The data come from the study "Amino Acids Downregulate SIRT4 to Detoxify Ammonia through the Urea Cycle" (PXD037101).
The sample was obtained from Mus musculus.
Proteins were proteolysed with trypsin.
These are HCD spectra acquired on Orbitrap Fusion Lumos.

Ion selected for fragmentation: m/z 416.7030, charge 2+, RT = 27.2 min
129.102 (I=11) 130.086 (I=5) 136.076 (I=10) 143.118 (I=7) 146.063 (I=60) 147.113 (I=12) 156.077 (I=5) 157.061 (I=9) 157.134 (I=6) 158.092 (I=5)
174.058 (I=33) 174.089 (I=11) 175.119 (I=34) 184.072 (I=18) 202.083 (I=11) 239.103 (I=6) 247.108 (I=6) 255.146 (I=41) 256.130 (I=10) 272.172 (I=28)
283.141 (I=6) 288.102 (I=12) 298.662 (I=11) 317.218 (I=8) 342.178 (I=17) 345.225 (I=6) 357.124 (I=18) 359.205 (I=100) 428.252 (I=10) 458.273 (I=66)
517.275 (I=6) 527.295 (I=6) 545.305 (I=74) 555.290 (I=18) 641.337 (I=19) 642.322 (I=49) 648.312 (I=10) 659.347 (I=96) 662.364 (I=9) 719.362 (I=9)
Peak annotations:
y1 +R: 175.119
y2 +P: 272.172
y3 +S: 359.205
y4 +V: 458.273
y5 +S: 545.305
y6 +N: 659.347
b1 +[Acetyl]-M: 174.058
b2 +N: 288.102
y1-NH3: 158.092
y2-NH3: 255.146
y3-NH3: 342.178
y5-H2O: 527.295
y6-H2O: 641.337
y6-NH3: 642.322
b3-H2O: 357.124
a1: 146.063
internal NS-CO: 174.089
internal NS-H2O: 184.072
internal NS: 202.083
Proposed sequence: [Acetyl]-MNSVSPR
Confidence in the match: very strong
Other possibilities: none
Precursor error: +0.7 ppm | Backbone bonds with an ion: 6 of 6 | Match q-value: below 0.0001 | Precursor neutral mass: 831.391 Da | Order not shown by the fragments: none